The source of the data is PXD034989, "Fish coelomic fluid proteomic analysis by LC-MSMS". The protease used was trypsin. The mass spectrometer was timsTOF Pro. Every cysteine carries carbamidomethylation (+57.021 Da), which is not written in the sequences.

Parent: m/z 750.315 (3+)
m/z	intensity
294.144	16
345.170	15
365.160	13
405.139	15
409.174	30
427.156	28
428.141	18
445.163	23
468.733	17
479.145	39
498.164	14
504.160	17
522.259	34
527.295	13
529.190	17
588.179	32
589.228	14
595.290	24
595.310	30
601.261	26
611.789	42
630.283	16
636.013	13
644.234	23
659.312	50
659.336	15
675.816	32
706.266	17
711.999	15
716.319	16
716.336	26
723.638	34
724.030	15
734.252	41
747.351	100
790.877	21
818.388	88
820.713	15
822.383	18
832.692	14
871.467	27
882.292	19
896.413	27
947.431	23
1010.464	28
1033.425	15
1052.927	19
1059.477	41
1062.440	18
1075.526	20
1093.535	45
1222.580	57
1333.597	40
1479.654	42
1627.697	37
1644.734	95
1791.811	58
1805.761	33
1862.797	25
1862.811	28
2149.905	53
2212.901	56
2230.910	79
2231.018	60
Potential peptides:
#1 QGSDGCFM(+15.99)QEGTLYHIDM(+15.99)K: 99%
Molecular formula: C93H141N25O34S3
Monoisotopic mass: 2247.9235 Da
Bonds covered: 10 of 18
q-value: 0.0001
Order taken from the database: Q1-G5, F7-M8, G11-L13, M18-K19
Fragment assignments: 1644.734 is y13+; 1222.580 is y10+; 659.312 is y5+; 1093.535 is y9+; 1479.654 is y12-H2O+; 611.789 is y10++; 734.252 is b7-H2O+; 1333.597 is y11-NH3+; 1627.697 is y13-NH3+; 522.259 is y4+; 675.816 is y11++; 588.179 is b6-NH3+; 409.174 is y3+; 427.156 is b5-H2O+; 871.467 is y7-CH4SO+; 445.163 is b5+; 1075.526 is y9-H2O+; 882.292 is b8-NH3+; 428.141 is b5-NH3+; 822.383 is y6+; 294.144 is y2+; 405.139 is internal M(+15.99)QE; 527.295 is internal LYHI